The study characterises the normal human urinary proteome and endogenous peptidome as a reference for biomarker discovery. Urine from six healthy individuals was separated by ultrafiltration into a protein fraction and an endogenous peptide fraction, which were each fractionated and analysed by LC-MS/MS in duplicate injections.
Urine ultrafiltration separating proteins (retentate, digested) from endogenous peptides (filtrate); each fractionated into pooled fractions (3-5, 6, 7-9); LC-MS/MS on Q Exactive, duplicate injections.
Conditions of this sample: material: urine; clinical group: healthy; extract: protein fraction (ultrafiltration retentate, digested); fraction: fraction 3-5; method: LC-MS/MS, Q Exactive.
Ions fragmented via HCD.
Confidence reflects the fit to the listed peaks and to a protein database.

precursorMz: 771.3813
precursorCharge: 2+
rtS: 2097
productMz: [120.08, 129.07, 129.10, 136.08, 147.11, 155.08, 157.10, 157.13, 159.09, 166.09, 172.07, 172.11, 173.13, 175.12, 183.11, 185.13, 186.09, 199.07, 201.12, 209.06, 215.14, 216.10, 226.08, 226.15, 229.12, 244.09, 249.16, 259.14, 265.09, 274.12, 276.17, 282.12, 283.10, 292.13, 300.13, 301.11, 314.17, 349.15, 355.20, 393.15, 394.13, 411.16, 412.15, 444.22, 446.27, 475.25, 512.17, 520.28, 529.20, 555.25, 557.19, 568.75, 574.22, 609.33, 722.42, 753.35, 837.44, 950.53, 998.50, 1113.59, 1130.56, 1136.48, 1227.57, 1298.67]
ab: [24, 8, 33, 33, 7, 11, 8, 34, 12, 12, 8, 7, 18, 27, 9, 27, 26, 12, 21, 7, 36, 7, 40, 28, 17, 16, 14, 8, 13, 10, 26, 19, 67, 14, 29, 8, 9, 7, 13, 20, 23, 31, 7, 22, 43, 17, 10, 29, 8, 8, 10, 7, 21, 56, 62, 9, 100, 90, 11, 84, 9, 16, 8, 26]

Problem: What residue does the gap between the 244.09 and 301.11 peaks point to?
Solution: Gap of 57.02 observed, consistent with residue mass 57.02 for glycine (G).

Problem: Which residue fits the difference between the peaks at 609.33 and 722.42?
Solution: That is a gap of 113.09, so it matches leucine or isoleucine (L/I) (residue mass 113.08).

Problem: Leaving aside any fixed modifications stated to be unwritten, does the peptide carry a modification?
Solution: No modifications to list.

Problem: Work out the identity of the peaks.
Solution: [(175.12, "y1 +R"), (276.17, "y2 +T"), (446.27, "y4 +GI"), (609.33, "y5 +Y"), (722.42, "y6 +I"), (837.44, "y7 +D"), (950.53, "y8 +L"), (1113.59, "y9 +Y"), (1298.67, "y11 +GQ"), (244.09, "b2 +EN"), (301.11, "b3 +G"), (259.14, "y2-NH3"), (226.08, "b2-H2O"), (283.10, "b3-H2O"), (411.16, "b4-H2O"), (412.15, "b4-NH3"), (574.22, "b5-H2O"), (1136.48, "b10-NH3"), (216.10, "a2"), (172.07, "internal NG"), (186.09, "internal GQ"), (201.12, "internal LD-CO"), (215.14, "internal IT"), (229.12, "internal LD"), (292.13, "internal QY"), (300.13, "internal NGQ"), (349.15, "internal GQY"), (136.08, "imm(Y)")]

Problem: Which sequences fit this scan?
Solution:
  ENGQYLDIYGITR, very strong

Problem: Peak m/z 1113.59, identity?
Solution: The peak at m/z 1113.59 is assigned to y9, which represents the last 9 residues (YLDIYGITR), charge 1+.